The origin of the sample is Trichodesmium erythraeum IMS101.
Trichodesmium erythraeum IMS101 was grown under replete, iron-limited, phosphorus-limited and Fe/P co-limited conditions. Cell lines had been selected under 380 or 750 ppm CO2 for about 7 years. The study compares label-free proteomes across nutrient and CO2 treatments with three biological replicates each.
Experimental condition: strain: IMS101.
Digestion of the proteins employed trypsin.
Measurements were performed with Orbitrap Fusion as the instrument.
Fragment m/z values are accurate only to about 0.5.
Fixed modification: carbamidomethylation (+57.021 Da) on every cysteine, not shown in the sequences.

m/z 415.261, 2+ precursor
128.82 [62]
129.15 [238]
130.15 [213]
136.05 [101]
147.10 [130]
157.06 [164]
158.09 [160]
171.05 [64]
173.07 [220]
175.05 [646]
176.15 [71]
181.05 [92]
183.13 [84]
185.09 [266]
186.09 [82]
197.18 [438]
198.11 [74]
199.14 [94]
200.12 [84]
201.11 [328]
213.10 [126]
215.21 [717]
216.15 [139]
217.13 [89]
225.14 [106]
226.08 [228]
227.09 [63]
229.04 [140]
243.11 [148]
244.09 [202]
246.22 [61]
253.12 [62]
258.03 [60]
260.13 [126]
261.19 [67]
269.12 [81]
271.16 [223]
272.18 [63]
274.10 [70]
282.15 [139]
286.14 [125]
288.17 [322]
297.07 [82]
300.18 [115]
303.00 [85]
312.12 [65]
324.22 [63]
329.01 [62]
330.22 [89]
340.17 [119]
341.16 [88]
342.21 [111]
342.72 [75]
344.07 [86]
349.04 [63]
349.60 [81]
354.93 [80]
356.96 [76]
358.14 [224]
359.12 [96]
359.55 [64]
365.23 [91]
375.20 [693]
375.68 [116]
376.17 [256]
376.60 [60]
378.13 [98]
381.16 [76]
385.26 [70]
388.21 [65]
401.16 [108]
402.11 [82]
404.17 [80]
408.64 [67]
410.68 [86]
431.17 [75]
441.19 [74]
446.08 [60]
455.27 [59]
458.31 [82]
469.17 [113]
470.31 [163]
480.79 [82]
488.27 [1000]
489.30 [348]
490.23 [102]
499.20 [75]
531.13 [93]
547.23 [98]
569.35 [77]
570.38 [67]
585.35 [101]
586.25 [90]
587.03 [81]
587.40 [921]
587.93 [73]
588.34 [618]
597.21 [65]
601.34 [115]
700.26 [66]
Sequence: EIVLSLR (confidence 0.99)
PTMs: none
Elemental formula: C37H68N10O11
Theoretical neutral mass: 828.5069 Da
Matched intensity: 39%
Bonds covered: 5 of 6
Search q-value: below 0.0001
Measured neutral mass: 828.507 Da
Fragment annotation:
157.06  y1-H2O
175.05  y1
215.21  a2
225.14  b2-H2O
243.11  b2
271.16  y2-NH3
288.17  y2
324.22  b3-H2O
342.21  b3
358.14  y3-NH3
375.20  y3
455.27  b4
470.31  y4-H2O
488.27  y4
489.30  y4 M+1
569.35  y5-H2O
587.40  y5